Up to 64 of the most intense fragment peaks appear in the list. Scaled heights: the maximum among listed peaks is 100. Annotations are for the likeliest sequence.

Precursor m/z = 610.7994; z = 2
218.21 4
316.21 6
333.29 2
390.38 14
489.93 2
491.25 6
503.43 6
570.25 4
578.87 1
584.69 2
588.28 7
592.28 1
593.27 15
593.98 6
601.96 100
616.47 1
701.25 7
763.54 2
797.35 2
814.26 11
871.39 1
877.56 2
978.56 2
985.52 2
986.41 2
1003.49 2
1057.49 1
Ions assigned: {"y2": 218.21, "y3": 333.29, "y4": 390.38, "y9++": 489.93, "y5": 503.43, "b5-NH3": 588.28, "precursor-H2O++": 601.96, "y6": 616.47, "b6-NH3": 701.25, "y7": 763.54, "y8": 877.56, "y9": 978.56, "b9-H2O": 985.52, "b9-H2O isotope": 986.41, "b9": 1003.49}
Match: QNTNM(ox)LLGDAK (confidence 99%)
Modifications: oxidation on M5; Precursor error: -2.0 ppm; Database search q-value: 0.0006; Taxon: Magallana gigas; Residues the ladder does not order: Q1-N2, A10-K11

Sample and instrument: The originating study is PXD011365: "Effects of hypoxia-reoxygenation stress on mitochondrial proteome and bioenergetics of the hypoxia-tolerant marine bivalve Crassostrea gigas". The sample was prepared from Magallana gigas. Sample details: material: gill mitochondria. Proteolysis: trypsin. Fragmentation was done with CID. Expect fragment mass errors of up to 0.5 m/z.